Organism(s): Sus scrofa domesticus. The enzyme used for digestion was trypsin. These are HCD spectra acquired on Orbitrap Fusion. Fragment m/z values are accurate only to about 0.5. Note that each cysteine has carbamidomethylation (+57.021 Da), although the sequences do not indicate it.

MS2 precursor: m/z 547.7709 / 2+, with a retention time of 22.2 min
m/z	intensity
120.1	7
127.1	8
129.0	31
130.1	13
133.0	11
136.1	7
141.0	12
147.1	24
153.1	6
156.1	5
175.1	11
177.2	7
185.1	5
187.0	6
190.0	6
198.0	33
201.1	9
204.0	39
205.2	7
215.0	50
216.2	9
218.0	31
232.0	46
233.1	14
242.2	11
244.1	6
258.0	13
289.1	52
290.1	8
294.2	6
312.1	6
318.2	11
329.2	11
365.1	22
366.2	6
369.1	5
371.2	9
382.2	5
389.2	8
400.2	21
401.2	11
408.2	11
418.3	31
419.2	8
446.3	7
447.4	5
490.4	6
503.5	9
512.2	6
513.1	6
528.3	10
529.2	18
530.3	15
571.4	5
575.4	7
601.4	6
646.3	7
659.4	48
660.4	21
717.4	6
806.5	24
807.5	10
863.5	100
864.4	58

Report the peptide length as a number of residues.
A total of 10 residues.

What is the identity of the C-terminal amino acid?
K = lysine.

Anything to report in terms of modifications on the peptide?
None to report.

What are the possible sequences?
- ACGFIQEAAK (99%)

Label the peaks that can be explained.
120.1 is imm. F | 129.0 is y1-H2O | 147.1 is y1 | 201.1 is y2-NH3 | 204.0 is a2 | 218.0 is y2 | 232.0 is b2 | 289.1 is b3 or y3 | 400.2 is y4-H2O | 408.2 is a4 | 418.3 is y4 | 419.2 is y4 isotope | 512.2 is y9(2+) | 528.3 is y5-H2O | 529.2 is y5-NH3 | 659.4 is y6 | 660.4 is y6 isotope | 806.5 is y7 | 807.5 is y7 isotope | 863.5 is y8 | 864.4 is y8 isotope

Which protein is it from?
Omega-amidase NIT2 (NIT2, A0A4X1UTE7), residues 31 to 40 (not unique: other genes encoding it, 4).

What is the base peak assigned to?
The peak at m/z 863.5 is y8: the last 8 residues (GFIQEAAK), charge 1+.

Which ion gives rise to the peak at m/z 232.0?
m/z: 232.0 | Ion: b2 | Description: the first 2 residues (AC), charge 1+